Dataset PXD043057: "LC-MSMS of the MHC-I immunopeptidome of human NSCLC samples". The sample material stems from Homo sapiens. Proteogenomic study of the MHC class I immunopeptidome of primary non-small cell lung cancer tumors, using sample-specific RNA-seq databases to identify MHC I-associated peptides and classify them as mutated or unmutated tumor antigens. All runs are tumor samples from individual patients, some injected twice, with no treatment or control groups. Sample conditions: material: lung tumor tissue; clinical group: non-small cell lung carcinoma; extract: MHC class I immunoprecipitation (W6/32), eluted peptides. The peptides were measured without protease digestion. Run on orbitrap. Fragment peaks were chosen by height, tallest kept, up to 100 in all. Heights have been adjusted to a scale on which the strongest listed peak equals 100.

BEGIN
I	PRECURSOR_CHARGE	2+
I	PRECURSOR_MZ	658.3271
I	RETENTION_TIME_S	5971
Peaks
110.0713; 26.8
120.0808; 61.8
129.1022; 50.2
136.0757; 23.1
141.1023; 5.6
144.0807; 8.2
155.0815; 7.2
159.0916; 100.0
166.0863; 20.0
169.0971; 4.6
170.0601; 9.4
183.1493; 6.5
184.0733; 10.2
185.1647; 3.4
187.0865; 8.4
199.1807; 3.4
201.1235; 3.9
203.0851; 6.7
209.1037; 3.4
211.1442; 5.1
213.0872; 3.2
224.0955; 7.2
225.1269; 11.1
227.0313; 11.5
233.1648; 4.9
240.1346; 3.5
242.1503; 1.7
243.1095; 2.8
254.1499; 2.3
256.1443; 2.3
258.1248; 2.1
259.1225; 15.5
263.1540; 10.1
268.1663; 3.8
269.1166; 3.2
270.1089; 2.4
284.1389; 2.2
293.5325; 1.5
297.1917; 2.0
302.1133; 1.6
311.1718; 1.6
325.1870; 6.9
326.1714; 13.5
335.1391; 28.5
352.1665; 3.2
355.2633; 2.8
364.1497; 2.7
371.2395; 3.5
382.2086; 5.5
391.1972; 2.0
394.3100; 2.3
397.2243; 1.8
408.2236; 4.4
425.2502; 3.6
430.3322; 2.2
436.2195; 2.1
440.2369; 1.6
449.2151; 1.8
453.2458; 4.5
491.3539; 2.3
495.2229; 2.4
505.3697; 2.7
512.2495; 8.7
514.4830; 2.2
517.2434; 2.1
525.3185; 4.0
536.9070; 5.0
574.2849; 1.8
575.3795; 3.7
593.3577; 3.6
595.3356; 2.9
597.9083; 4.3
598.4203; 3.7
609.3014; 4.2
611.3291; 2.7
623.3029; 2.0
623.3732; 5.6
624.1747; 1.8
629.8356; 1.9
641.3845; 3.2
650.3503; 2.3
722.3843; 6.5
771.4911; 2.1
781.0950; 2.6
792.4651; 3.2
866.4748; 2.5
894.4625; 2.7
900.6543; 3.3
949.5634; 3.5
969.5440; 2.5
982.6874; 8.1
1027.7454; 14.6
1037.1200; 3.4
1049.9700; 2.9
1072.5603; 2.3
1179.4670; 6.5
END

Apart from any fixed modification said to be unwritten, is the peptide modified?
No reportable modification.

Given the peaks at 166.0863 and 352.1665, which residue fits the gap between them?
Gap: 186.0802 | Match: tryptophan (W) | Residue mass: 186.0793

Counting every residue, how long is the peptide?
The peptide has 11 residues.

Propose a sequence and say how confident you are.
WPLDPLNGAWF, 99%

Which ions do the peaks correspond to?
120.08 (Imm-F), 159.09 (Imm-W), 166.09 (y(1)), 243.11 (int. NGA), 256.14 (a(2)), 284.14 (b(2)), 325.19 (int. PLN), 326.17 (int. PLD), 352.17 (y(2)), 382.21 (int. PLNG), 397.22 (b(3)), 453.25 (int. PLNGA), 512.25 (b(4)), 609.30 (b(5)), 650.35 (int. PLDPLN), 722.38 (b(6))